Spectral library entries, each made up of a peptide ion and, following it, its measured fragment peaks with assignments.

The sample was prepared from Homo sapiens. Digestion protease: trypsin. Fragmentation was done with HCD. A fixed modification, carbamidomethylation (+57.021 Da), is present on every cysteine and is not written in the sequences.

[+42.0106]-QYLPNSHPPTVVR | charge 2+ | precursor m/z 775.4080
mass = 110.0713 | I = 6 | assignment = H immonium
mass = 126.0549 | I = 5
mass = 136.0755 | I = 4 | assignment = Y immonium
mass = 143.0816 | I = 9 | assignment = a1
mass = 160.0753 | I = 2
mass = 175.1191 | I = 9 | assignment = y1
mass = 179.0920 | I = 2
mass = 184.1095 | I = 2 | assignment = PN-CO internal
mass = 197.1029 | I = 2 | assignment = SH-CO internal
mass = 206.0801 | I = 2
mass = 212.1031 | I = 5 | assignment = PN internal
mass = 225.0992 | I = 2 | assignment = SH internal
mass = 243.1133 | I = 3
mass = 249.1614 | I = 1
mass = 271.1079 | I = 16
mass = 271.1407 | I = 2
mass = 274.1893 | I = 3 | assignment = y2
mass = 281.1248 | I = 2 | assignment = PNS-H2O internal
mass = 288.1346 | I = 13
mass = 289.1190 | I = 12
mass = 299.1351 | I = 8 | assignment = PNS internal
mass = 306.1453 | I = 39 | assignment = a2
mass = 316.1297 | I = 23 | assignment = b2-H2O
mass = 317.1118 | I = 8 | assignment = b2-NH3
mass = 334.1398 | I = 35 | assignment = b2
mass = 334.7081 | I = 3 | assignment = y6^2+
mass = 367.1358 | I = 3
mass = 390.1859 | I = 4
mass = 391.1715 | I = 2
mass = 395.2317 | I = 3 | assignment = PPTV internal
mass = 401.2165 | I = 2
mass = 403.2394 | I = 2 | assignment = y7^2+
mass = 408.1996 | I = 12
mass = 418.1823 | I = 3
mass = 419.2284 | I = 5 | assignment = a3
mass = 429.2145 | I = 3 | assignment = b3-H2O
mass = 436.1948 | I = 8 | assignment = PNSH internal
mass = 446.7550 | I = 2 | assignment = y8^2+
mass = 447.2249 | I = 6 | assignment = b3
mass = 466.3042 | I = 1
mass = 474.3044 | I = 2 | assignment = y4
mass = 494.2945 | I = 3 | assignment = PPTVV internal
mass = 503.7766 | I = 2 | assignment = y9^2+
mass = 552.3021 | I = 23 | assignment = y10^2+
mass = 571.3570 | I = 10 | assignment = y5
mass = 608.3787 | I = 6
mass = 608.8443 | I = 4 | assignment = y11^2+
mass = 650.3992 | I = 2 | assignment = y6-H2O
mass = 651.3824 | I = 13 | assignment = y6-NH3
mass = 668.4095 | I = 89 | assignment = y6
mass = 757.4013 | I = 3
mass = 757.8969 | I = 3
mass = 805.4679 | I = 11 | assignment = y7
mass = 892.5021 | I = 10 | assignment = y8
mass = 989.5277 | I = 2
mass = 1006.5403 | I = 8 | assignment = y9
mass = 1017.5078 | I = 2
mass = 1085.5863 | I = 2 | assignment = y10-H2O
mass = 1086.5698 | I = 10 | assignment = y10-NH3
mass = 1087.5594 | I = 4
mass = 1103.5961 | I = 100 | assignment = y10
mass = 1199.6627 | I = 2 | assignment = y11-NH3
mass = 1216.6796 | I = 16 | assignment = y11
mass = 1379.7429 | I = 2 | assignment = y12
Match confidence: near certain

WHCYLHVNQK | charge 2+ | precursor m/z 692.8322
mass = 101.0716 | I = 6 | assignment = Q immonium
mass = 110.0716 | I = 49 | assignment = H immonium
mass = 119.0816 | I = 6
mass = 129.1026 | I = 35 | assignment = y1-H2O
mass = 130.0655 | I = 4
mass = 130.0867 | I = 9 | assignment = y1-NH3
mass = 147.1127 | I = 19 | assignment = y1
mass = 159.0918 | I = 29 | assignment = W immonium
mass = 166.0612 | I = 18
mass = 195.0884 | I = 10
mass = 224.1184 | I = 26
mass = 230.1137 | I = 15
mass = 243.1093 | I = 7 | assignment = NQ internal
mass = 257.1613 | I = 6 | assignment = y2-H2O
mass = 258.1442 | I = 12 | assignment = y2-NH3
mass = 275.1720 | I = 4 | assignment = y2
mass = 296.1513 | I = 13 | assignment = a2
mass = 298.0969 | I = 9 | assignment = HC internal
mass = 307.1184 | I = 27
mass = 324.1054 | I = 4
mass = 324.1455 | I = 100 | assignment = b2
mass = 355.1623 | I = 4
mass = 372.1880 | I = 11 | assignment = y3-NH3
mass = 389.2151 | I = 32 | assignment = y3
mass = 440.6821 | I = 6
mass = 479.2360 | I = 5 | assignment = HVNQ internal
mass = 484.1765 | I = 18 | assignment = b3
mass = 488.2845 | I = 17 | assignment = y4
mass = 542.2733 | I = 12
mass = 546.2508 | I = 8
mass = 547.2407 | I = 4 | assignment = b8-NH3^2+
mass = 555.2656 | I = 7
mass = 555.7515 | I = 12 | assignment = b8^2+
mass = 563.7858 | I = 12
mass = 574.2413 | I = 17 | assignment = HCYL internal
mass = 591.2863 | I = 12 | assignment = y9-NH3^2+
mass = 599.7933 | I = 39 | assignment = y9^2+
mass = 611.2743 | I = 4
mass = 619.7808 | I = 4 | assignment = b9^2+
mass = 625.3417 | I = 26 | assignment = y5
mass = 645.3170 | I = 4
mass = 649.2855 | I = 19
mass = 655.3589 | I = 3
mass = 670.8283 | I = 7
mass = 673.3148 | I = 14
mass = 675.8029 | I = 7
mass = 684.3171 | I = 21 | assignment = precursor-NH3^2+
mass = 738.4252 | I = 9 | assignment = y6
mass = 743.2996 | I = 6
mass = 760.3252 | I = 9 | assignment = b5
mass = 787.3528 | I = 8
mass = 796.8963 | I = 3
mass = 810.3766 | I = 6
mass = 852.3627 | I = 6
mass = 880.3589 | I = 8
mass = 897.3841 | I = 7 | assignment = b6
mass = 901.4928 | I = 20 | assignment = y7
mass = 915.4088 | I = 8
mass = 996.4516 | I = 10 | assignment = b7
mass = 1027.4642 | I = 6
mass = 1044.4907 | I = 19 | assignment = y8-NH3
mass = 1061.5206 | I = 72 | assignment = y8
mass = 1110.4847 | I = 10 | assignment = b8
mass = 1198.6051 | I = 6
Match confidence: near certain

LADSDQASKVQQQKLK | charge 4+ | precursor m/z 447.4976
mass = 101.0715 | I = 24 | assignment = Q immonium
mass = 102.0555 | I = 13
mass = 129.1025 | I = 100 | assignment = y1-H2O
mass = 130.0502 | I = 14
mass = 130.0865 | I = 17 | assignment = y1-NH3
mass = 136.0759 | I = 22
mass = 141.0661 | I = 30
mass = 147.1131 | I = 25 | assignment = y1
mass = 149.0235 | I = 39
mass = 157.0610 | I = 11
mass = 157.1338 | I = 66 | assignment = a2
mass = 159.0766 | I = 24
mass = 159.1130 | I = 20
mass = 167.0340 | I = 12
mass = 175.0715 | I = 32
mass = 175.1191 | I = 10
mass = 185.0558 | I = 13
mass = 185.1288 | I = 33 | assignment = b2
mass = 187.0716 | I = 34
mass = 203.0665 | I = 28
mass = 244.0930 | I = 11
mass = 260.1971 | I = 15 | assignment = y2
mass = 264.1684 | I = 10
mass = 300.0829 | I = 15
mass = 359.0285 | I = 15
mass = 360.0298 | I = 16
mass = 361.0262 | I = 65
mass = 368.8859 | I = 9
mass = 385.7301 | I = 12
mass = 404.2271 | I = 21
mass = 410.8419 | I = 10
mass = 411.2124 | I = 10
mass = 415.4637 | I = 14
mass = 415.7168 | I = 12
mass = 416.2978 | I = 12
mass = 418.4644 | I = 16
mass = 418.7138 | I = 15
mass = 418.9633 | I = 24
mass = 419.2124 | I = 16
mass = 422.9674 | I = 25
mass = 423.2177 | I = 16
mass = 423.4659 | I = 27
mass = 423.5834 | I = 9
mass = 423.7159 | I = 22
mass = 428.8541 | I = 72
mass = 430.8511 | I = 11
mass = 430.8868 | I = 17
mass = 431.0862 | I = 11
mass = 443.4590 | I = 13
mass = 500.3190 | I = 10 | assignment = y8^2+
mass = 543.8359 | I = 42 | assignment = y9^2+
mass = 578.7894 | I = 28
mass = 579.3547 | I = 59 | assignment = y10^2+
mass = 634.3793 | I = 9 | assignment = y11-H2O^2+
mass = 634.8715 | I = 37 | assignment = y11-NH3^2+
mass = 643.3843 | I = 28 | assignment = y11^2+
mass = 692.3878 | I = 10 | assignment = y12-NH3^2+
mass = 700.8969 | I = 27 | assignment = y12^2+
mass = 735.9050 | I = 9 | assignment = y13-NH3^2+
mass = 744.4136 | I = 29 | assignment = y13^2+
mass = 744.9149 | I = 29 | assignment = y13^2+ 13C
mass = 772.4690 | I = 11 | assignment = y6
mass = 801.9279 | I = 16 | assignment = y14^2+
mass = 871.5374 | I = 13 | assignment = y7
Match confidence: near certain

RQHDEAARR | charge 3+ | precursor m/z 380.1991
mass = 82.0599 | I = 3
mass = 84.0453 | I = 8 | assignment = E-H2O immonium
mass = 84.0814 | I = 59
mass = 98.8186 | I = 4
mass = 102.0556 | I = 7 | assignment = E immonium
mass = 110.0716 | I = 75 | assignment = H immonium
mass = 112.0763 | I = 5
mass = 112.0874 | I = 51 | assignment = R-NH3 immonium
mass = 115.0872 | I = 9
mass = 129.1024 | I = 31
mass = 130.0868 | I = 17
mass = 147.1129 | I = 28
mass = 157.1090 | I = 19 | assignment = y1-H2O
mass = 158.0927 | I = 5 | assignment = y1-NH3
mass = 171.0753 | I = 4
mass = 175.1189 | I = 79 | assignment = y1
mass = 184.4383 | I = 94
mass = 189.1060 | I = 4
mass = 194.0561 | I = 4
mass = 197.1663 | I = 3
mass = 197.6194 | I = 20
mass = 201.6329 | I = 5 | assignment = y3^2+
mass = 209.1033 | I = 20
mass = 211.6172 | I = 16 | assignment = b3^2+
mass = 223.9902 | I = 5
mass = 224.6285 | I = 4
mass = 233.1391 | I = 8
mass = 235.1209 | I = 5
mass = 237.1511 | I = 61 | assignment = y4^2+
mass = 253.0921 | I = 6 | assignment = HD internal
mass = 268.1417 | I = 5 | assignment = b2-NH3
mass = 269.1302 | I = 43 | assignment = b4^2+
mass = 285.1670 | I = 8 | assignment = b2
mass = 285.9175 | I = 5
mass = 292.6656 | I = 9 | assignment = y5-H2O^2+
mass = 299.6401 | I = 7
mass = 301.1286 | I = 4
mass = 301.6727 | I = 100 | assignment = y5^2+
mass = 314.1925 | I = 7 | assignment = y2-NH3
mass = 333.6510 | I = 9 | assignment = b5^2+
mass = 348.1829 | I = 16
mass = 374.5243 | I = 28 | assignment = precursor-NH3^3+
mass = 385.2314 | I = 19 | assignment = y3-NH3
mass = 386.1765 | I = 5
mass = 402.2573 | I = 6 | assignment = y3
mass = 422.2253 | I = 18 | assignment = b3
mass = 427.7178 | I = 5 | assignment = y7^2+
mass = 456.2680 | I = 17 | assignment = y4-NH3
mass = 461.2099 | I = 7
mass = 473.2912 | I = 5 | assignment = y4
mass = 482.7404 | I = 8 | assignment = b8^2+
mass = 483.2319 | I = 9 | assignment = y8-NH3^2+
mass = 487.2656 | I = 6
mass = 491.7451 | I = 18 | assignment = y8^2+
mass = 520.2263 | I = 19 | assignment = b4-NH3
mass = 537.2523 | I = 86 | assignment = b4
mass = 540.2746 | I = 6
mass = 622.3005 | I = 6
mass = 666.2925 | I = 8 | assignment = b5
mass = 700.3385 | I = 8 | assignment = y6-NH3
mass = 1105.8977 | I = 4
Match confidence: near certain